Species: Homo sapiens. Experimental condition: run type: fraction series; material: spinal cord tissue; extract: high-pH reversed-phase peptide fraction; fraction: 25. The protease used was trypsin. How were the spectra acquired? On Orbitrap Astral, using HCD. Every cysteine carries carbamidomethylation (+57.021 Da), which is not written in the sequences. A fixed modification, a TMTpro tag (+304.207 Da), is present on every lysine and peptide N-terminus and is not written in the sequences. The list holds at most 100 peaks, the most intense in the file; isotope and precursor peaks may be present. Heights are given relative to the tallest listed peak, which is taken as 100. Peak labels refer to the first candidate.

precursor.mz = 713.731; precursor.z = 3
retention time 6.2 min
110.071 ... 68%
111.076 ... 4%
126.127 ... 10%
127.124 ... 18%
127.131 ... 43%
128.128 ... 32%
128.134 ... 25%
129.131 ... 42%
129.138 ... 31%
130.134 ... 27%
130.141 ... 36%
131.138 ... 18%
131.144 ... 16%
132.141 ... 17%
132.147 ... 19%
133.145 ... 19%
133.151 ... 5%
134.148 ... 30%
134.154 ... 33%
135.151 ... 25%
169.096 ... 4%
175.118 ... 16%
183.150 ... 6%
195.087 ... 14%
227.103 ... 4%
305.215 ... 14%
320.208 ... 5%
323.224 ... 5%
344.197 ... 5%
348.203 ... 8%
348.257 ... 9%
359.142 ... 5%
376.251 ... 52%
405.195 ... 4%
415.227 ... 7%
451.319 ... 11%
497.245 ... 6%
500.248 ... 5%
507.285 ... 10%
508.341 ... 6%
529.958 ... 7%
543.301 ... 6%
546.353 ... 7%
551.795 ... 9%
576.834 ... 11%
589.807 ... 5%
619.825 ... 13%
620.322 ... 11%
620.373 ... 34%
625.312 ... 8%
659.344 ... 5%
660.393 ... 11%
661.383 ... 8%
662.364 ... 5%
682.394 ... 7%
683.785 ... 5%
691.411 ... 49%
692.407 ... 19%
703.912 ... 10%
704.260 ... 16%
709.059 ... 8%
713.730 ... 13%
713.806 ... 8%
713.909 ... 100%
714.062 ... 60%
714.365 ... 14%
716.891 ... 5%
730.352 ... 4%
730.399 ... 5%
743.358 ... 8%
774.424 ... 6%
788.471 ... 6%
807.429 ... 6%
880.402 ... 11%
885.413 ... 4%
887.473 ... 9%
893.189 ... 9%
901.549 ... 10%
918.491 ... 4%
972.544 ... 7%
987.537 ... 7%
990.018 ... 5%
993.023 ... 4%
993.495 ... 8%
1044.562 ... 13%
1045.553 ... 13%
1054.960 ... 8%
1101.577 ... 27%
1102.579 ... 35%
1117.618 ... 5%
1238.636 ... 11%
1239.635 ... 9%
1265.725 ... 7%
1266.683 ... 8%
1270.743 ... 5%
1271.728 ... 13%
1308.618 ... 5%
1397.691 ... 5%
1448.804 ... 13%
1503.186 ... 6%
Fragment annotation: 175.118 -> y1 +R; 730.399 -> y6; 987.537 -> y9 +GSL; 1044.562 -> y10 +G; 1101.577 -> y11 +G; 1238.636 -> y12 +H; 619.825 -> y12^2; 376.251 -> b1 +A; 620.373 -> b3 +PF; 691.411 -> b4 +A; 788.471 -> b5 +P; 901.549 -> b6 +L; 576.834 -> b9^2 +HGG; 348.257 -> a1; 713.730 -> prec^3; 169.096 -> int AP; 195.087 -> int HG; 348.203 -> int PLH; 110.071 -> imm. H; 305.215 -> whole tag; 126.127 -> reporter; 127.124 -> reporter; 127.131 -> reporter; 128.128 -> reporter; 128.134 -> reporter; 129.131 -> reporter; 129.138 -> reporter; 130.134 -> reporter; 130.141 -> reporter; 131.138 -> reporter; 131.144 -> reporter; 132.141 -> reporter; 132.147 -> reporter; 133.145 -> reporter; 133.151 -> reporter; 134.148 -> reporter; 134.154 -> reporter; 135.151 -> reporter; 111.076 -> imm. H iso1; 620.322 -> y12^2 iso1; 1102.579 -> y11 iso1; 1239.635 -> y12 iso1
Sequence: APFAPLHGGGSLHYALAR [firm]
Modified residues: only the fixed ones | Molecular formula: C93[13C]7H152N26[15N]2O24 | Calculated mass: 2138.1710 Da | Explained intensity: 61% | Taxon: Homo sapiens | Neutral mass: 2138.171 Da | Termini: one end was not made by the enzyme